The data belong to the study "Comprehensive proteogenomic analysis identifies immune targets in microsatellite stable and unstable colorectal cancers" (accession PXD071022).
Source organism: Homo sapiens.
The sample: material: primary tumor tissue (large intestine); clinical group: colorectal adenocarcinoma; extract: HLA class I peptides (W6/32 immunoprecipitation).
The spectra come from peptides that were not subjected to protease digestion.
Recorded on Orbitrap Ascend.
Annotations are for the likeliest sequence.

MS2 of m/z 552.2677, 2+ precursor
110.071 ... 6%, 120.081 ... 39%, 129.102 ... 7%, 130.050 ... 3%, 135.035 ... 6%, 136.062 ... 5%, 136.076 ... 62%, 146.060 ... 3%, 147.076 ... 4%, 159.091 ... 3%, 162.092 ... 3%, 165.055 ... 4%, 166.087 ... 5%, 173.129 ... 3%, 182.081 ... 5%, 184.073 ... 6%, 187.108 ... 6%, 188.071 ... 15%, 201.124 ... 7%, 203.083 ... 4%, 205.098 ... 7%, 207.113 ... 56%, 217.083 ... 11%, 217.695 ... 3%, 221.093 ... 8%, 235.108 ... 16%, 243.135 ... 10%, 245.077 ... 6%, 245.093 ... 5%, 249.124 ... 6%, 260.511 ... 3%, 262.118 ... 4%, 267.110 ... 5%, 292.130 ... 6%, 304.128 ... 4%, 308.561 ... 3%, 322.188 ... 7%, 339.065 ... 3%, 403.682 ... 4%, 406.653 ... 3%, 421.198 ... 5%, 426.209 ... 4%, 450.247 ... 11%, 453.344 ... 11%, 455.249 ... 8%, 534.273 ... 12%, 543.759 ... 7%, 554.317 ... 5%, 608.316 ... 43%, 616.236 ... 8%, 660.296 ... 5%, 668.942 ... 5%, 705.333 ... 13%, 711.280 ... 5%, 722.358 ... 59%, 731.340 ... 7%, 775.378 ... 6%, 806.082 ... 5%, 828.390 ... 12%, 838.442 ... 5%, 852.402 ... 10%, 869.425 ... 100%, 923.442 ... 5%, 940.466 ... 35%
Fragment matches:
y1 +F 166.087
y2 +R 322.188
y3 +Q 450.247
y5 +GT 608.316
y6 +N 722.358
y7 +F 869.425
y8 +A 940.466
b2 +YA 235.108
y4-NH3 534.273
y6-NH3 705.333
y7-NH3 852.402
y7-H2O(2+) 426.209
y8-NH3 923.442
a2 207.113
parent-NH3(2+) 543.759
int(FN) 262.118
immonium F 120.081
immonium Y 136.076
Best candidate: YAFNGTQRF (prob. 99%)
Chemical formula: C51H70N14O14
Theoretical neutral mass: 1102.5196 Da
Share of listed intensity explained: 65%
Backbone bonds with an ion: 7 of 8
Observed mass: 1102.521 Da
Order not fixed by the main ion series: G5-T6